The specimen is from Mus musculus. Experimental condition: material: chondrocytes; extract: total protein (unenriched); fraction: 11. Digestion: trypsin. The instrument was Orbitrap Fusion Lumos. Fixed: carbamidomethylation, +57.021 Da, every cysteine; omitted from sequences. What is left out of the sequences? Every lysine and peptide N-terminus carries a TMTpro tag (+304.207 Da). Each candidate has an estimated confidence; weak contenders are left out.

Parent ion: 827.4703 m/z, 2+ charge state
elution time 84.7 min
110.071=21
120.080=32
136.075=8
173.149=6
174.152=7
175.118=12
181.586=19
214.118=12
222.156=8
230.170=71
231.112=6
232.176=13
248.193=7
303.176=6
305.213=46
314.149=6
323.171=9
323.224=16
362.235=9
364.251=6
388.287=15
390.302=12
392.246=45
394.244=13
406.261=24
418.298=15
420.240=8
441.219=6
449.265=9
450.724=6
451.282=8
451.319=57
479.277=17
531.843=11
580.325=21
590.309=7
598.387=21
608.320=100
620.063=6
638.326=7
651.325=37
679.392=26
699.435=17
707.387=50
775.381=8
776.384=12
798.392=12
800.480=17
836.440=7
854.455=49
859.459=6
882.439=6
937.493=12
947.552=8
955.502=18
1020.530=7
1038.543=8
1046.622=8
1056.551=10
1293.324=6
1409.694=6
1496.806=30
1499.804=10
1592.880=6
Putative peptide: SSEVFTTFK
Certainty: 99%
PTMs: only the fixed ones; Calculated monoisotopic mass: 1652.9271 Da; Mass error: -0.6 ppm; Bonds covered: 8 of 8; Measured neutral mass: 1652.926 Da; Stretches of unproven order: none
Peaks accounted for: immonium F 120.080; cleaved tag 305.213; a1+ 364.251; b1+ 392.246; a2+ 451.282; y1+ 451.319; b2+ 479.277; a3+ 580.325; b3-H2O+ 590.309; y2+ 598.387; b3+ 608.320; a4+ 679.392; y3+ 699.435; b4+ 707.387; y4+ 800.480; b5-H2O+ 836.440; b5+ 854.455; b6-H2O+ 937.493; y5+ 947.552; b6+ 955.502; b7-H2O+ 1038.543; y6+ 1046.622; b7+ 1056.551